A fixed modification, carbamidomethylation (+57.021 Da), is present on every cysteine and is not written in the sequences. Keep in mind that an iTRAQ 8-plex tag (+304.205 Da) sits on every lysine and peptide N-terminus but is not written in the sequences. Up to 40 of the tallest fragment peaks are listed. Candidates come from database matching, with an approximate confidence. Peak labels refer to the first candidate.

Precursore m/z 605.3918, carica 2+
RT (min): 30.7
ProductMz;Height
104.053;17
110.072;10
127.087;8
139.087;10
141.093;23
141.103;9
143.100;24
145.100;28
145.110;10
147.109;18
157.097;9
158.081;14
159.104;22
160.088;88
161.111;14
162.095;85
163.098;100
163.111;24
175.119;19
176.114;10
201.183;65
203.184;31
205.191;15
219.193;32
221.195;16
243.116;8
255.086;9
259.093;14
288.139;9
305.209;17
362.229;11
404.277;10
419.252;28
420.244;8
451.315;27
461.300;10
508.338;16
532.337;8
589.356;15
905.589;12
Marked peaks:
451.32,y1 +K
508.34,y2 +G
532.34,b3 +AVG
589.36,b4 +G
Proposed sequence: AVGGLGK 0.90
Modifications: only the fixed ones
Molecular formula: C40[13C]14H96N14[15N]2O14
Theoretical neutral mass: 1208.7702 Da
Mass error: -1.0 ppm
Bonds covered: 4 of 6

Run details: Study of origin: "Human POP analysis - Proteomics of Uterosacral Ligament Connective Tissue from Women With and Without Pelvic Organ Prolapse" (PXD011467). Sample source (organism): Homo sapiens. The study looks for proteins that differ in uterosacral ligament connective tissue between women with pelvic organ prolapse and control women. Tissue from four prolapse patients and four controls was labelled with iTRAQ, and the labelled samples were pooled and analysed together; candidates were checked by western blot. Sample conditions: material: uterosacral ligament connective tissue. Cleavage enzyme: trypsin. These spectra were measured on Q Exactive.